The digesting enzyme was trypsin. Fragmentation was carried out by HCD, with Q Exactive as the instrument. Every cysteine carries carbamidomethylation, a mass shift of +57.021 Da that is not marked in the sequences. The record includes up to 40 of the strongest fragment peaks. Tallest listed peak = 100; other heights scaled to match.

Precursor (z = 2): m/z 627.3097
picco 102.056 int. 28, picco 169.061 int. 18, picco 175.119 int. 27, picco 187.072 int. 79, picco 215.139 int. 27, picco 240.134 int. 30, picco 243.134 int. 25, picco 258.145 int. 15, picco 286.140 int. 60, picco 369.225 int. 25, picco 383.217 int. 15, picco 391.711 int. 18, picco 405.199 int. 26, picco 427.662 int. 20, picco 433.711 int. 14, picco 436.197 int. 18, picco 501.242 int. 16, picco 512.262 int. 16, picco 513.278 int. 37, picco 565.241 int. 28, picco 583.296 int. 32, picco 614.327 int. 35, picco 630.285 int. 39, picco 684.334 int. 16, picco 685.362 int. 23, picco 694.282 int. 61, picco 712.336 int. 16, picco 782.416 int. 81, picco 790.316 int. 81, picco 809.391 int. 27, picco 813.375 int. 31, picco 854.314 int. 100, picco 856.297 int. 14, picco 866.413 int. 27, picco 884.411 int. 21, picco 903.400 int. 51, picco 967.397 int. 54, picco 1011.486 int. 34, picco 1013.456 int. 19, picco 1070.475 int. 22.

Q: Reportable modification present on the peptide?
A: No, none.

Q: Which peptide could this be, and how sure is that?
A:
- LEDNPATGSPPR, 99%

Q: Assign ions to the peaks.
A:
175.119: y1
369.225: y3
513.278: y5
614.327: y6
685.362: y7
782.416: y8
391.711: y8++
1011.486: y10
243.134: b2
215.139: a2
102.056: immonium E

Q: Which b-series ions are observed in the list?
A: b2.